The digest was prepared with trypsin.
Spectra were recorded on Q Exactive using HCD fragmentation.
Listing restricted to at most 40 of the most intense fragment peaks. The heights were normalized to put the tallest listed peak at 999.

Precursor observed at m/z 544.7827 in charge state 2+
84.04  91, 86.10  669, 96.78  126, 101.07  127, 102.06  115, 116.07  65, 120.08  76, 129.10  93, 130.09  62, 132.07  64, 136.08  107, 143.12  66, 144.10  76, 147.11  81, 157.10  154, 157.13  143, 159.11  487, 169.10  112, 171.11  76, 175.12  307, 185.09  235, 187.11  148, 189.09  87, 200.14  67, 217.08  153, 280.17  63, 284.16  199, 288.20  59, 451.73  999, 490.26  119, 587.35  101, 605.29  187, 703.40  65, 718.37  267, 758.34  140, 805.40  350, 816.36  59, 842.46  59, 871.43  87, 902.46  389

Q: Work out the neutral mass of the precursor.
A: The neutral mass is 1087.551 Da, from (m/z − 1.00728) × 2.

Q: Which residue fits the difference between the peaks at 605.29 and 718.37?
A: For a gap of 113.08, the match is leucine or isoleucine (L/I), with residue mass 113.08.

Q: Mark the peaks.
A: 86.10 is imm L/I, 157.10 is int PS-CO, 159.11 is a2, 169.10 is b2-H2O, 175.12 is y1, 185.09 is int PS, 187.11 is b2, 284.16 is b3, 451.73 is y8 2+, 490.26 is y4, 605.29 is y5, 718.37 is y6, 805.40 is y7, 902.46 is y8

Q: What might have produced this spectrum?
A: SVPSIDSIDR
Confidence: 0.99

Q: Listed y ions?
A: y1, y4, y5, y6, y7 and y8.

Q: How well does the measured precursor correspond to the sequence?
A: theoretical_mz=544.7828; error=-0.1 ppm.

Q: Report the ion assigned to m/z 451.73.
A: Assignment for m/z 451.73: y8 2+, i.e. the last 8 residues (PSIDSIDR), charge 2+.